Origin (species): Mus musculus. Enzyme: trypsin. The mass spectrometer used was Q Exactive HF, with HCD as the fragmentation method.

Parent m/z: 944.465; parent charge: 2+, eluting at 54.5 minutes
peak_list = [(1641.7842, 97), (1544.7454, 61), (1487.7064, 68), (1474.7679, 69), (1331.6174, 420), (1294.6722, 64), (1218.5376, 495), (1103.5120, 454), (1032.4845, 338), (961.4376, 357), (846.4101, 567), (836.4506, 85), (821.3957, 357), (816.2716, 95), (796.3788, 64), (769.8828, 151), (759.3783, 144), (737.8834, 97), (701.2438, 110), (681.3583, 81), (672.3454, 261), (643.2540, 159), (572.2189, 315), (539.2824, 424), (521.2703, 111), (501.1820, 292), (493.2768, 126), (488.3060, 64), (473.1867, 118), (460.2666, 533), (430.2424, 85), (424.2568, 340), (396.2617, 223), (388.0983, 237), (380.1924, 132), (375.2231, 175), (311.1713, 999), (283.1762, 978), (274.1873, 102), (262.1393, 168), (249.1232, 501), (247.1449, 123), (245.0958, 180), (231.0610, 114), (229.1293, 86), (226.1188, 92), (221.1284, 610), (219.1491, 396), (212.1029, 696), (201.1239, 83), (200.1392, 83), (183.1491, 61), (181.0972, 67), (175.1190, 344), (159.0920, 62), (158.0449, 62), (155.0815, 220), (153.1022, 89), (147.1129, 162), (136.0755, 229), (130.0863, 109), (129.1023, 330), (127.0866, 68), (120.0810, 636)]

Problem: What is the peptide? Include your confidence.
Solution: VFPGGVLDAADSSPDWVR
Chance of being right: 99%

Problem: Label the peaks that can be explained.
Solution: 311.1713 = PGGV internal; 212.1029 = PGG internal; 120.0810 = imm. F; 846.4101 = y7; 460.2666 = y3; 1218.5376 = y11; 1103.5120 = y10; 539.2824 = PGGVLD internal; 1331.6174 = y12; 219.1491 = a2; 821.3957 = y16^2+; 961.4376 = y8; 175.1190 = y1; 424.2568 = PGGVL internal; 672.3454 = y5; 759.3783 = y6; 247.1449 = b2; 274.1873 = y2; 1641.7842 = y16; 1487.7064 = y14; 159.0920 = imm. W; 1544.7454 = y15

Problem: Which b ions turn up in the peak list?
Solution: b2.

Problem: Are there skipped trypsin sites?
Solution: It has none.

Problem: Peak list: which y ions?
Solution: y1, y2, y3, y5, y6, y7, y8, y10, y11, y12, y14, y15 and y16.

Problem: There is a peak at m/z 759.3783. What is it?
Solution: The m/z 759.3783 peak is y6, meaning the last 6 residues (SPDWVR), charge 1+.